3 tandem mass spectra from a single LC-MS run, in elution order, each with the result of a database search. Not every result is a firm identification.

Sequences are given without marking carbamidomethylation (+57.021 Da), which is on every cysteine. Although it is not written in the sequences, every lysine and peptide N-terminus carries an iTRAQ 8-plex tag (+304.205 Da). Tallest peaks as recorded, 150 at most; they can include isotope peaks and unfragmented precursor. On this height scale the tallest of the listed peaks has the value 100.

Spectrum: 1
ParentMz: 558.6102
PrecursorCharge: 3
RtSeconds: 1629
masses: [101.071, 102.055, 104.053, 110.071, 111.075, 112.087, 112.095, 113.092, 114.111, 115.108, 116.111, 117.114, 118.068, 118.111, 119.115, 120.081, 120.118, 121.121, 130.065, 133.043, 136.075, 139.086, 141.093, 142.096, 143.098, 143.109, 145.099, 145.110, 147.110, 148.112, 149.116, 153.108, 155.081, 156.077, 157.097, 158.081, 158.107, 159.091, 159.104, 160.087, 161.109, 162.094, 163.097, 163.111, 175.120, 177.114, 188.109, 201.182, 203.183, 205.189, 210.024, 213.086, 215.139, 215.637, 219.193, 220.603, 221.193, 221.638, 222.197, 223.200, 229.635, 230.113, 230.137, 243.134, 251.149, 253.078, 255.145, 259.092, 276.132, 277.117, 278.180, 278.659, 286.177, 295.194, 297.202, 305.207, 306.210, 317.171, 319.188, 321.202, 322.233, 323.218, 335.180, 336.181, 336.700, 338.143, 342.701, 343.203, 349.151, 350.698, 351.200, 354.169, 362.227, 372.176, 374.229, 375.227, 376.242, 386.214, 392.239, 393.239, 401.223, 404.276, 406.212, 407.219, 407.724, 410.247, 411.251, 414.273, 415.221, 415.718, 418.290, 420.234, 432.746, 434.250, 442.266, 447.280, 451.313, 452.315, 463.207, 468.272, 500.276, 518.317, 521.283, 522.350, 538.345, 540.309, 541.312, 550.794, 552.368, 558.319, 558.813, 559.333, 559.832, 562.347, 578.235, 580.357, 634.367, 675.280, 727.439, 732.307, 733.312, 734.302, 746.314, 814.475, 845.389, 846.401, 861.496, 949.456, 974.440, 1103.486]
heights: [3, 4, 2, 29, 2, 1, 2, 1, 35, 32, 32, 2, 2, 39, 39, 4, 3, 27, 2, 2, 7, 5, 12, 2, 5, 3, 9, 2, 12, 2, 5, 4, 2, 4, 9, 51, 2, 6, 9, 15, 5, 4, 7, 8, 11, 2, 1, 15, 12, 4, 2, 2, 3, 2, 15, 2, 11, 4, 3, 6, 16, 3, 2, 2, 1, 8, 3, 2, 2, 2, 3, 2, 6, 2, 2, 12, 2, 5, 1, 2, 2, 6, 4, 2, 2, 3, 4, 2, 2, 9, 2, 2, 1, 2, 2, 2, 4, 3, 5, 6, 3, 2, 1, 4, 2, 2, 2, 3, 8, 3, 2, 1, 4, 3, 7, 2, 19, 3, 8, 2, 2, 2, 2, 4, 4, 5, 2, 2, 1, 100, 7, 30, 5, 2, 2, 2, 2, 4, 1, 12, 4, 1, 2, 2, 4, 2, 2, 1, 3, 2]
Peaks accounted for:
175.120 → y1
463.207 → y3
578.235 → y4
675.280 → y5
338.143 → y5²⁺
732.307 → y6
845.389 → y7
974.440 → y8
1103.486 → y9
229.635 → b1²⁺
286.177 → b2²⁺
350.698 → b3²⁺
415.221 → b4²⁺
500.276 → b6²⁺
406.212 → b4-H2O²⁺
372.176 → internal LEE
101.071 → imm(Q)
102.055 → imm(E)
110.071 → imm(H)
112.087 → imm(R-NH3)
133.043 → imm(C(cam))
114.111 → reporter ion
115.108 → reporter ion
116.111 → reporter ion
117.114 → reporter ion
118.111 → reporter ion
119.115 → reporter ion
120.118 → reporter ion
121.121 → reporter ion
111.075 → imm(H) M+1
230.137 → b1²⁺ M+1
351.200 → b3²⁺ M+1
733.312 → y6 M+1
Peptide: H(+15.99)LEELGPDQCR (prob. 0.35)

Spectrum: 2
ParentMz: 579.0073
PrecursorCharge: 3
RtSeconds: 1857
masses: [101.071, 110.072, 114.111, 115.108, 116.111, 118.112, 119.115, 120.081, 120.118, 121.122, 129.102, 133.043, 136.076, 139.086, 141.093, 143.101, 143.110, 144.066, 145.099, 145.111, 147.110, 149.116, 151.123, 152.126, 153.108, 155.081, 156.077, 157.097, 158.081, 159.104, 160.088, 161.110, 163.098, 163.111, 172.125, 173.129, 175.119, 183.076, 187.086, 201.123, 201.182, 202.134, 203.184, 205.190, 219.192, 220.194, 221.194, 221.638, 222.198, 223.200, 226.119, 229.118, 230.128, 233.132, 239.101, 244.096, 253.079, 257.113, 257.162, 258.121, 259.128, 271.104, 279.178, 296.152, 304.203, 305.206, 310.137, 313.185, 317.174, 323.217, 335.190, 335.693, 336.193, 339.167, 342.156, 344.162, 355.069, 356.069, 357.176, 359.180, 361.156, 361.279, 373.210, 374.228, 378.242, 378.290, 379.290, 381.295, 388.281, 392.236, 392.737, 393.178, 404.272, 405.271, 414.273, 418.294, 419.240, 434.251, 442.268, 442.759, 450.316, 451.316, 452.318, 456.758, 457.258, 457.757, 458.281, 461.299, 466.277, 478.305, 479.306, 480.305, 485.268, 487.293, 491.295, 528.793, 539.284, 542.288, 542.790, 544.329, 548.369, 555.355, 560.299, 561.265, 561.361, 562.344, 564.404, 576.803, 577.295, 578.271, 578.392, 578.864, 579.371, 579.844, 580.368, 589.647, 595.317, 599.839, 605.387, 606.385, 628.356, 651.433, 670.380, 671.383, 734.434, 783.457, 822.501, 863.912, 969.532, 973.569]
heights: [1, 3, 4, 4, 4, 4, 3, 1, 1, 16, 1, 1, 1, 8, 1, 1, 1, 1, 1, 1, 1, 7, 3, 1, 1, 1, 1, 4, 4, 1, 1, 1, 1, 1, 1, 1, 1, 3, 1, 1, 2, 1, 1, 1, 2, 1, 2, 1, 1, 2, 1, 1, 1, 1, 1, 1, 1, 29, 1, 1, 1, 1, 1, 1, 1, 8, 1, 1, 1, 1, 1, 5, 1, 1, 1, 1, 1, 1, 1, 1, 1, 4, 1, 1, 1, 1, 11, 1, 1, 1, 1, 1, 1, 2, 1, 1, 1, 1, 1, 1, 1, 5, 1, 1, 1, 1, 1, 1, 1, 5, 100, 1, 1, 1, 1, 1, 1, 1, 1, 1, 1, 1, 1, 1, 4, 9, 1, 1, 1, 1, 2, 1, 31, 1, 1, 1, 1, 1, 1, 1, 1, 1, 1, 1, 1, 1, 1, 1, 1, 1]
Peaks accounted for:
451.316 → y1
564.404 → y2
651.433 → y3
822.501 → y5
442.268 → b1
221.638 → b1²⁺
555.355 → b2
670.380 → b3
335.693 → b3²⁺
783.457 → b4
392.236 → b4²⁺
456.758 → b5²⁺
969.532 → b6
485.268 → b6²⁺
542.288 → b7²⁺
576.803 → b8-H2O²⁺
577.295 → b8-NH3²⁺
414.273 → a1
110.072 → imm(H)
114.111 → reporter ion
115.108 → reporter ion
116.111 → reporter ion
118.112 → reporter ion
119.115 → reporter ion
120.118 → reporter ion
121.122 → reporter ion
336.193 → b3²⁺ M+1
392.737 → b4²⁺ M+1
452.318 → y1 M+1
457.258 → b5²⁺ M+1
457.757 → b5²⁺ M+2
542.790 → b7²⁺ M+1
671.383 → b3 M+1
Peptide: HLDLEGNSIK as its M+1 isotope (prob. 0.30)

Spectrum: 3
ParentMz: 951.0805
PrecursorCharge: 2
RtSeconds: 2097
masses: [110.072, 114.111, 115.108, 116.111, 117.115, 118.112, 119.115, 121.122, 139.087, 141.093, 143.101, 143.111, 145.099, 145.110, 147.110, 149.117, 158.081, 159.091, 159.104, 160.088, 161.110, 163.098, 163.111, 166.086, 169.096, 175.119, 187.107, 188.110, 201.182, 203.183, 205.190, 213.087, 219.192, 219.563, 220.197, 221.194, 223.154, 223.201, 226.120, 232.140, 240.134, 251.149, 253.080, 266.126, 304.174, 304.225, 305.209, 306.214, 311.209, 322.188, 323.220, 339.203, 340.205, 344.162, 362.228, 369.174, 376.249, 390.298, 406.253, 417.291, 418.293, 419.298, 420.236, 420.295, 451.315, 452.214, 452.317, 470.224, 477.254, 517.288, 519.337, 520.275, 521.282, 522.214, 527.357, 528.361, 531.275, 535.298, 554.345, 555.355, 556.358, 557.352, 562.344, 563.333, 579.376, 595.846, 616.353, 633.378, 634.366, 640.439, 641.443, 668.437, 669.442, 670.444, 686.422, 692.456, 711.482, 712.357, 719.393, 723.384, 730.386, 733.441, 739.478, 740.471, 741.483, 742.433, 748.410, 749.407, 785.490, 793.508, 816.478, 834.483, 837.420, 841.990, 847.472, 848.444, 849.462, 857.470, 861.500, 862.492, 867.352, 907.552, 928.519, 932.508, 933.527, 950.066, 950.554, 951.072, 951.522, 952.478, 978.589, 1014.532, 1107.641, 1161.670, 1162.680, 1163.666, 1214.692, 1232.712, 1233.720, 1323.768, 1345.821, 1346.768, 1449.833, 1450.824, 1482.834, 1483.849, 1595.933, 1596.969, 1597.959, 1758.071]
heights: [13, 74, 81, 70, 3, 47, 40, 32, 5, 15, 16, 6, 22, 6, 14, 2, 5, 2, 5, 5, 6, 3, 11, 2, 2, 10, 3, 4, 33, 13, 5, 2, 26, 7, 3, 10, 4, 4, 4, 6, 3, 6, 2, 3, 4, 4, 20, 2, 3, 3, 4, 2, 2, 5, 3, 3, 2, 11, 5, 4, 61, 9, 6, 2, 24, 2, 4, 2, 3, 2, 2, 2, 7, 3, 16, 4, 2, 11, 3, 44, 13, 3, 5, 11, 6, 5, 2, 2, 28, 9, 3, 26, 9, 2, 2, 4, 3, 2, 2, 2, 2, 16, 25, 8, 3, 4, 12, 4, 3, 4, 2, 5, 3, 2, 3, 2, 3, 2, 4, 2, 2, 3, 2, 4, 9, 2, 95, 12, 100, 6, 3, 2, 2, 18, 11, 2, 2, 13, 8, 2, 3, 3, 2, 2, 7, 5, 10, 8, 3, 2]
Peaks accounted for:
451.315 → y1
579.376 → y2
692.456 → y3
793.508 → y4
1161.670 → y8
1232.712 → y9
1482.834 → y11
418.293 → b1
555.355 → b2
668.437 → b3
739.478 → b4
907.552 → b6
978.589 → b7
1107.641 → b8
1449.833 → b11
562.344 → y2-NH3
1214.692 → y9-H2O
595.846 → b9-H2O²⁺
390.298 → a1
527.357 → a2
640.439 → a3
711.482 → a4
240.134 → internal APA
322.188 → internal HIA
369.174 → internal PAAE
470.224 → internal PAAET
110.072 → imm(H)
305.209 → cleaved tag
114.111 → reporter ion
115.108 → reporter ion
116.111 → reporter ion
117.115 → reporter ion
118.112 → reporter ion
119.115 → reporter ion
121.122 → reporter ion
306.214 → cleaved tag M+1
419.298 → b1 M+1
452.317 → y1 M+1
528.361 → a2 M+1
556.358 → b2 M+1
641.443 → a3 M+1
669.442 → b3 M+1
670.444 → b3 M+2
1162.680 → y8 M+1
1233.720 → y9 M+1
1450.824 → b11 M+1
1483.849 → y11 M+1
Peptide: LHIAPAAETLQK as its M+1 isotope (prob. 0.99)

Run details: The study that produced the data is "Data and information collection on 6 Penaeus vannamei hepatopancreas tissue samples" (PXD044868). This sample is of Penaeus vannamei origin. Sample conditions: material: hepatopancreas; treatment: white spot syndrome virus infection; time: 12 h post infection. Enzymatic digestion was performed using trypsin. For these measurements the instrument was Q Exactive HF.